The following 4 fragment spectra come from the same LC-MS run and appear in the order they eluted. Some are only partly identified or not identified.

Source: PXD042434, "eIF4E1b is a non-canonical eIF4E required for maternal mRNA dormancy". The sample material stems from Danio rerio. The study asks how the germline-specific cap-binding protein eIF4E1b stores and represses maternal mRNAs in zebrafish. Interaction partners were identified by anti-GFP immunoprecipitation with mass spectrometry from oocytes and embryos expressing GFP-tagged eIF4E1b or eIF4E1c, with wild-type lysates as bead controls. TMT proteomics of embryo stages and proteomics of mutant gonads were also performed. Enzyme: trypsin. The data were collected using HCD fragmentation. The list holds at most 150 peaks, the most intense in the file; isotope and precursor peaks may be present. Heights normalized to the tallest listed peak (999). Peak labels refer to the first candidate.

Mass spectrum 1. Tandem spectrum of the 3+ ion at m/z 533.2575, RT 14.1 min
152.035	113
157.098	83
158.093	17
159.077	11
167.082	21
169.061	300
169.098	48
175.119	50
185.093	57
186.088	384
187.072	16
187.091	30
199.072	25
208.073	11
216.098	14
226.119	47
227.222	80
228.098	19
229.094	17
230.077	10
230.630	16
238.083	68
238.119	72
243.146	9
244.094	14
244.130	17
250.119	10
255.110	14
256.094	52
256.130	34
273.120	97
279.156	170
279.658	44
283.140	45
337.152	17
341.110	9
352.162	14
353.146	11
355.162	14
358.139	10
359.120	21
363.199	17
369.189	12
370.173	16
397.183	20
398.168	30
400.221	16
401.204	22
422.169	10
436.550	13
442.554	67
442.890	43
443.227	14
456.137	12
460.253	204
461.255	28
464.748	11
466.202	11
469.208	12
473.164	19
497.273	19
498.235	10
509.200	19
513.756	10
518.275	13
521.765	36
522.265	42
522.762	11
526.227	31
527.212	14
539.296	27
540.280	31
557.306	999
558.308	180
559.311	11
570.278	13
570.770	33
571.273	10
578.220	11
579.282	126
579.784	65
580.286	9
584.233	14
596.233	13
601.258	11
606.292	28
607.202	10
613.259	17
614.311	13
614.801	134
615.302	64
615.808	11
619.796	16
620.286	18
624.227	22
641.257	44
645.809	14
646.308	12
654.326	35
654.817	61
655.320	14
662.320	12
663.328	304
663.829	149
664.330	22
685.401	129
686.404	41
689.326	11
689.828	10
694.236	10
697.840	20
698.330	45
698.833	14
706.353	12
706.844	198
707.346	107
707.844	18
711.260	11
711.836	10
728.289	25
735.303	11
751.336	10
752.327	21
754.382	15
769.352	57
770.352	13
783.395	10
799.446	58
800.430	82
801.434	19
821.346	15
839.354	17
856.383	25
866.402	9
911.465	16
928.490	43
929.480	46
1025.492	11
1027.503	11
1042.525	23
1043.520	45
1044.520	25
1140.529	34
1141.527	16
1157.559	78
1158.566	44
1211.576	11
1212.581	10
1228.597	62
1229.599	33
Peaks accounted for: y1 +R 175.119, y3 +TS 363.199, y4 +P 460.253, y4^2+ 230.630, y5 +P 557.306, y5^2+ 279.156, y6 +K 685.401, y7 +N 799.446, y7^2+ 400.221, y8 +E 928.490, y8^2+ 464.748, y9 +N(deam) 1043.520, y9^2+ 522.265, y10 +N 1157.559, y10^2+ 579.282, y11 +A 1228.597, y11^2+ 614.801, y12^2+ +P 663.328, y12^3+ 442.554, y13^2+ +S 706.844, b2 +GQ 186.088, b3 +S 273.120, b4 +P 370.173, y5-H2O 539.296, y5-NH3 540.280, y8-NH3 911.465, y10-NH3 1140.529, y10-H2O^2+ 570.278, y10-NH3^2+ 570.770, y11-NH3 1211.576, y11-NH3^2+ 606.292, y12-H2O^2+ 654.326, y12-NH3^2+ 654.817, y13-H2O^2+ 697.840, y13-NH3^2+ 698.330, b2-NH3 169.061, b3-H2O 255.110, b3-NH3 256.094, b4-H2O 352.162, b4-NH3 353.146, a2 158.093, internal SP-CO 157.098, internal SP-H2O 167.082, internal PA 169.098, internal SP 185.093, internal QS 216.098, internal NN(deam) 230.077, internal SPA-H2O 238.119, internal NK 243.146, internal EN 244.094, internal SPA 256.130, internal PAN 283.140, internal NN(deam)E-H2O 341.110, internal NN(deam)E 359.120, internal PANN(deam) 398.168, internal NN(deam)EN 473.164, internal PANN(deam)E 527.212, internal PANN(deam)EN 641.257, b2 isotope 187.091, y5^2+ isotope 279.658, y12^3+ isotope 442.890, y12^3+ 2nd isotope 443.227, y4 isotope 461.255, y9^2+ isotope 522.762, y5 isotope 558.308, y5 2nd isotope 559.311, y10-NH3^2+ isotope 571.273, y10^2+ isotope 579.784, y10^2+ 2nd isotope 580.286, y11^2+ isotope 615.302, y11^2+ 2nd isotope 615.808, y12-NH3^2+ isotope 655.320, y12^2+ isotope 663.829, y12^2+ 2nd isotope 664.330, y6 isotope 686.404, y13-NH3^2+ isotope 698.833, y13^2+ isotope 707.346, y13^2+ 2nd isotope 707.844, y9 isotope 1044.520, y10-NH3 isotope 1141.527, y10 isotope 1158.566, y11-NH3 isotope 1212.581, y11 isotope 1229.599
ID: GQSPANN(deam)ENKPPTSR (medium); else GQSPAN(deam)NENKPPTSR (very low)
Localization is not certain.
Measured neutral mass: 1596.751 Da

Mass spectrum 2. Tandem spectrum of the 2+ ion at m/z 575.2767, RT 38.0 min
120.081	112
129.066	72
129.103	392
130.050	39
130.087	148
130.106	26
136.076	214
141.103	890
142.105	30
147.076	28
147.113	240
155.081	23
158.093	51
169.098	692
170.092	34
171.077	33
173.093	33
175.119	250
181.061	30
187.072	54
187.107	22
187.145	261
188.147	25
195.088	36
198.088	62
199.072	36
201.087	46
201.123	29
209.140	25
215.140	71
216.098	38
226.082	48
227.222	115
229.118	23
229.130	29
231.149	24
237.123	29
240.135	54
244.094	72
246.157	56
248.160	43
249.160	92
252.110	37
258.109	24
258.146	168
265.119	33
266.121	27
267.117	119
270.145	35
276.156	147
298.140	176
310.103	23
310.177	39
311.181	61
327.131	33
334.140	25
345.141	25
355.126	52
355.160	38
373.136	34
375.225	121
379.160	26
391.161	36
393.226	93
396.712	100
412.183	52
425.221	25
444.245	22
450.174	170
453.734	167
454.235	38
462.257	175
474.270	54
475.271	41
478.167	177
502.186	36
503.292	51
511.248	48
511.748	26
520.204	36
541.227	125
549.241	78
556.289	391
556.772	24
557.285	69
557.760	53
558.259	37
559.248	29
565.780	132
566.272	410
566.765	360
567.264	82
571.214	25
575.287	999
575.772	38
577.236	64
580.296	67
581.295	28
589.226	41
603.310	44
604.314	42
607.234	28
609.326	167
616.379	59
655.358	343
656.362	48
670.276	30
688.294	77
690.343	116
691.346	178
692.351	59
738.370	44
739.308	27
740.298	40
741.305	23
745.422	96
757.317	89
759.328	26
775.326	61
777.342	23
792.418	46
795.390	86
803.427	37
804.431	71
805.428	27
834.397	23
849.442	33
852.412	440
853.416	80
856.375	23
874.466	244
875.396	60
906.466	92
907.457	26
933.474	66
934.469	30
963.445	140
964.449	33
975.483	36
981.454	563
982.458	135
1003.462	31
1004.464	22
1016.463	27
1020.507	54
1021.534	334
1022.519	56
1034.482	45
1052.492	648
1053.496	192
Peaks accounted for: y1 +K 147.113, y2 +E 276.156, y3 +V 375.225, y4 +S 462.257, y5 +F 609.326, y6 +E 738.370, y7 +G 795.390, y8 +G 852.412, y9 +E 981.454, y10 +A 1052.492, b2 +PA 169.098, b3 +E 298.140, b4 +G 355.160, b5 +G 412.183, b6 +E 541.227, b7 +F 688.294, b8 +S 775.326, y1-H2O 129.103, y1-NH3 130.087, y2-H2O 258.146, y4-H2O 444.245, y8-H2O 834.397, y9-H2O 963.445, y10-H2O 1034.482, b8-H2O 757.317, a2 141.103, a3 270.145, precursor-H2O^2+ 566.272, precursor-NH3^2+ 566.765, internal AE-CO 173.093, internal EG 187.072, internal SV 187.107, internal AE 201.087, internal VE-CO 201.123, internal EGG-H2O 226.082, internal VE 229.118, internal EGG 244.094, internal AEG 258.109, internal GEF 334.140, internal EGGE 373.136, internal GGEF 391.161, F immonium 120.081, y1-H2O isotope 130.106, a2 isotope 142.105, precursor-NH3^2+ isotope 567.264, y8 isotope 853.416, y9-H2O isotope 964.449, y9 isotope 982.458, y10 isotope 1053.496
ID: PAEGGEFSVEK (high)
Formula: C50H76N12O19
Monoisotopic mass: 1148.5350 Da
Measured neutral mass: 1148.539 Da

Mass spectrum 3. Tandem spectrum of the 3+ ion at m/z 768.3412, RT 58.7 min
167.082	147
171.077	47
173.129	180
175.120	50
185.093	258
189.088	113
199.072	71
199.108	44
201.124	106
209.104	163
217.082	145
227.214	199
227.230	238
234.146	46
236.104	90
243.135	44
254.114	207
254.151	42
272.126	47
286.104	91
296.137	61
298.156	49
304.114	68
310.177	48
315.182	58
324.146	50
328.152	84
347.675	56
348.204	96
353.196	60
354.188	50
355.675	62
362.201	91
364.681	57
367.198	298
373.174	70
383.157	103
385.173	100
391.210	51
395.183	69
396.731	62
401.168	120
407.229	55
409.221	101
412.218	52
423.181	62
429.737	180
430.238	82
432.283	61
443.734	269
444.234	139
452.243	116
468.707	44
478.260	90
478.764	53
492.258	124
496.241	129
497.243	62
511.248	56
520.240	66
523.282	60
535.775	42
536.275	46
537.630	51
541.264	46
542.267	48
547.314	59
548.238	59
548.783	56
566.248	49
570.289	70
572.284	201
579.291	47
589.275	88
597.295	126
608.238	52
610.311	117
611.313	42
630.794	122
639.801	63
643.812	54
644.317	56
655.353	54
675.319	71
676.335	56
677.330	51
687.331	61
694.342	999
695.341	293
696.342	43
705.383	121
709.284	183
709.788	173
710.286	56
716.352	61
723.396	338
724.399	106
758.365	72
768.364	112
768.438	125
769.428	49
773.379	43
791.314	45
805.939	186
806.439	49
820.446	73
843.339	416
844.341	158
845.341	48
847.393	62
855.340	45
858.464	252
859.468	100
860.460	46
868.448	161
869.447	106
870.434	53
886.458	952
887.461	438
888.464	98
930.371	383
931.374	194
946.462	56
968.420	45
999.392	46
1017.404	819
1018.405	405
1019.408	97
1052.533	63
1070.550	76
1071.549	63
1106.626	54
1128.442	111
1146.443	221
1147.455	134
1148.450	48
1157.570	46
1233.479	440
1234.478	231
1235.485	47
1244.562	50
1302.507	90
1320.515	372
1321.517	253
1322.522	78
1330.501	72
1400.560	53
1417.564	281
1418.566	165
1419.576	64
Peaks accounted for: y2 +YK 310.177, y3 +G 367.198, y4 +E 496.241, y5 +T 597.295, y6 +P 694.342, y6^2+ 347.675, y7 +C[+45.9877] 843.339, y8 +S 930.371, y9 +S 1017.404, y10 +E 1146.443, y11 +S 1233.479, y12 +S 1320.515, y13 +P 1417.564, y13^2+ 709.284, b2 +KW 315.182, b3 +H 452.243, b4 +A 523.282, b5 +S 610.311, b6 +L 723.396, b6^2+ 362.201, b7 +Y 886.458, b7^2+ 443.734, b8^2+ +P 492.258, b9 +S 1070.550, b9^2+ 535.775, b10 +S 1157.570, b10^2+ 579.291, b11^2+ +E 643.812, b12^2+ +S 687.331, y6-H2O 676.335, y9-H2O 999.392, y10-H2O 1128.442, y11-H2O^2+ 608.238, y12-H2O 1302.507, b2-NH3 298.156, b6-H2O 705.383, b6-H2O^2+ 353.196, b7-H2O 868.448, b9-H2O 1052.533, b10-H2O^2+ 570.289, a7 858.464, internal PS-H2O 167.082, internal SL-CO 173.129, internal PS 185.093, internal SE-CO 189.088, internal SE-H2O 199.072, internal PT 199.108, internal SL 201.124, internal HA 209.104, internal SE 217.082, internal PSS-H2O 254.114, internal PSS 272.126, internal SSE-H2O 286.104, internal HAS 296.137, internal SSE 304.114, internal WH 324.146, internal PTE 328.152, internal PTEG 385.173, internal WHA 395.183, internal PSSE 401.168, internal HASL 409.221, internal PTEGY 548.238, b7^2+ isotope 444.234, y4 isotope 497.243, b9^2+ isotope 536.275, b5 isotope 611.313, b11^2+ isotope 644.317, y6 isotope 695.341, y6 2nd isotope 696.342, y13^2+ isotope 709.788, y13^2+ 2nd isotope 710.286, b6 isotope 724.399, y7 isotope 844.341, y7 2nd isotope 845.341, a7 isotope 859.468, b7-H2O isotope 869.447, b7 isotope 887.461, b7 2nd isotope 888.464, y8 isotope 931.374, y9 isotope 1018.405, y9 2nd isotope 1019.408, b9 isotope 1071.549, y10 isotope 1147.455, y10 2nd isotope 1148.450, y11 isotope 1234.478, y11 2nd isotope 1235.485, y12 isotope 1321.517, y12 2nd isotope 1322.522, y13 isotope 1418.566, y13 2nd isotope 1419.576
ID: KWHASLYPSSESSC[+45.9877]PTEGYK (fairly high)
Measured neutral mass: 2302.002 Da

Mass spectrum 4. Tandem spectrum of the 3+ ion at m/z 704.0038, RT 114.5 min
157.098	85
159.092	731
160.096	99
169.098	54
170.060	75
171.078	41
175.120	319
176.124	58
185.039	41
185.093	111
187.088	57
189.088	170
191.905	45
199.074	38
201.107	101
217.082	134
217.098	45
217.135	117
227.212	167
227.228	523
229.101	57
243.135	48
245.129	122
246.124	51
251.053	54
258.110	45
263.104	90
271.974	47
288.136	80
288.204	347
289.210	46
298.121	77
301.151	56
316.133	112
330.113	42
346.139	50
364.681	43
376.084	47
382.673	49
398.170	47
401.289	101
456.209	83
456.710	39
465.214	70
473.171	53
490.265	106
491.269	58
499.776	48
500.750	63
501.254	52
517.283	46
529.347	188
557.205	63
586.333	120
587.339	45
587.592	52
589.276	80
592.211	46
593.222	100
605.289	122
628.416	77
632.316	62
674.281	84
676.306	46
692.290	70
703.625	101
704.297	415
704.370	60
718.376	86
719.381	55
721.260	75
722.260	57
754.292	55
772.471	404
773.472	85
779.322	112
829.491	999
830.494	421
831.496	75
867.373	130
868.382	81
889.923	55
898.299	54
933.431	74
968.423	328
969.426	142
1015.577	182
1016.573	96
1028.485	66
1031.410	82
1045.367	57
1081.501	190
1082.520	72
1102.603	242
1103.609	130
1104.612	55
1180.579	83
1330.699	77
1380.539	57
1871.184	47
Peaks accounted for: y1 +R 175.120, y2 +L 288.204, y3 +I 401.289, y4 +Q 529.347, y5 +V 628.416, y7 +GS 772.471, y8 +G 829.491, y9 +W 1015.577, y10 +S 1102.603, y12 +PM 1330.699, b2 +DT 217.082, b6 593.222, b7 +V 692.290, b8 +S 779.322, y9-NH3^2+ 499.776, b2-H2O 199.074, b3-H2O 346.139, b7-H2O 674.281, a2 189.088, internal GV 157.098, internal SP 185.093, internal PM-CO 201.107, internal PM 229.101, internal FD 263.104, internal SPM-H2O 298.121, internal GGVS 301.151, internal SPM 316.133, W immonium 159.092, W immonium isotope 160.096, y1 isotope 176.124, y2 isotope 289.210, y7 isotope 773.472, y8 isotope 830.494, y8 2nd isotope 831.496, y9 isotope 1016.573, y10 isotope 1103.609, y10 2nd isotope 1104.612
ID: DTFDGGVSPMSWGGSVQILR picked at isotope +1 (fairly high)
Formula: C92H141N25O30S
Monoisotopic mass: 2107.9997 Da
Measured neutral mass: 2108.990 Da (M+1 peak)